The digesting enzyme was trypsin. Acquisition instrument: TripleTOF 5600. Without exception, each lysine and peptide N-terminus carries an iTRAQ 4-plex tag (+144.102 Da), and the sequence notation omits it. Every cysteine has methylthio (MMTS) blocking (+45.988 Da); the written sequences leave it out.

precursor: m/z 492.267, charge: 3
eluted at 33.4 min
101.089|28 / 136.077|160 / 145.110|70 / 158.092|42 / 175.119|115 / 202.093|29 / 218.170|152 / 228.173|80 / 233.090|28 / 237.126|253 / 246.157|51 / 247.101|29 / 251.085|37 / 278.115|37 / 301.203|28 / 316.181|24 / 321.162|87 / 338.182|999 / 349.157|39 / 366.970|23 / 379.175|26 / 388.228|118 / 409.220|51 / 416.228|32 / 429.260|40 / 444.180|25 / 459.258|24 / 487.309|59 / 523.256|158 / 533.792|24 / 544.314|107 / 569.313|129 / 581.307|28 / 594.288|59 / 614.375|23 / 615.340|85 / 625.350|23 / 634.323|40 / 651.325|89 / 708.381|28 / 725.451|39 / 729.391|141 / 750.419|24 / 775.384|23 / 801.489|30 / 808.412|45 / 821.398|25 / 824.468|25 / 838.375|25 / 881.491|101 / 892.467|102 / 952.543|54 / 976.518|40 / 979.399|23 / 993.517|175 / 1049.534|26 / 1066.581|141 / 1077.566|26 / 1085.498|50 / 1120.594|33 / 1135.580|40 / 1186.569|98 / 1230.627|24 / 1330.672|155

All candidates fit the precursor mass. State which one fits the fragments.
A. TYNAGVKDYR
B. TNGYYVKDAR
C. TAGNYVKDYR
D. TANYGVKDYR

TYNAGVKDYR (A). Count of matched b and y ions: 12 for A, 2 for B, 6 for C and 7 for D.

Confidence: 0.99
Labelled peaks:
- Imm-Y, 136.077
- tag ion, 145.110
- y_1-NH3, 158.092
- y_1, 175.119
- b_1, 246.157
- YN internal, 278.115
- y_2, 338.182
- KD internal, 388.228
- b_2, 409.220
- b_3, 523.256
- y_8++, 533.792
- b_8++, 569.313
- b_5, 651.325
- y_4-NH3, 708.381
- y_5, 824.468
- y_6, 881.491
- y_7, 952.543
- y_8-NH3, 1049.534
- y_8, 1066.581
- b_8-NH3, 1120.594